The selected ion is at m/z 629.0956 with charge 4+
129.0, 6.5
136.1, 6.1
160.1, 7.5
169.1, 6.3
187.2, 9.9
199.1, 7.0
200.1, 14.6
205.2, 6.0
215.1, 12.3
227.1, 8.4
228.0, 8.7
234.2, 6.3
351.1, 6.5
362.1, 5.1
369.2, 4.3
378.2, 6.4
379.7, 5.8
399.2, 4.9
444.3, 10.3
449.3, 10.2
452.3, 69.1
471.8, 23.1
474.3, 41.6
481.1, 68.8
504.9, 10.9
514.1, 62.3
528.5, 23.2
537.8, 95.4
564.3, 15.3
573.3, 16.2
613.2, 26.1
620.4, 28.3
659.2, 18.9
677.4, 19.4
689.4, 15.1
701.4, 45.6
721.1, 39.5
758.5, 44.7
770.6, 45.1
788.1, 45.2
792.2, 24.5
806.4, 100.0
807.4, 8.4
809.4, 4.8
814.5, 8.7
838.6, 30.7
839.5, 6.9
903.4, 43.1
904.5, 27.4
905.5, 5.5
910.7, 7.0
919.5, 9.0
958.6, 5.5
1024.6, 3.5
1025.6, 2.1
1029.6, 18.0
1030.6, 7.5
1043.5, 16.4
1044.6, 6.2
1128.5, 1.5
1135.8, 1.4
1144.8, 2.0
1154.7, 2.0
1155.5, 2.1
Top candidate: VARPFRRPLFAEVAPELDASGSK
Confidence: fairly confident, 90%
PTMs: none
Share of listed intensity explained: 48%
Bond coverage: 9 of 22
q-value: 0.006
Taxon: Mus musculus
Marked peaks:
m/z 234.2: y2
m/z 378.2: y4
m/z 449.3: y5
m/z 452.3: y9^2
m/z 481.1: b12^3
m/z 514.1: b13^3
m/z 528.5: y11-18^2
m/z 564.3: y6
m/z 613.2: b16^3
m/z 677.4: y7
m/z 689.4: b18^3
m/z 721.1: b12^2
m/z 770.6: b13^2
m/z 806.4: y8
m/z 807.4: y8 M+1
m/z 903.4: y9
m/z 904.5: y9 M+1
m/z 919.5: b16^2

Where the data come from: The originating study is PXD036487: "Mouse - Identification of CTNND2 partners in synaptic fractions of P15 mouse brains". Organism(s): Mus musculus. Recorded for this sample: strain: Swiss; material: brain synaptic membrane fraction; time: postnatal day 15. Digestion: trypsin. MS2 spectra: HCD, acquired on Orbitrap Fusion. The fragment scans are low resolution (about ±0.5 m/z).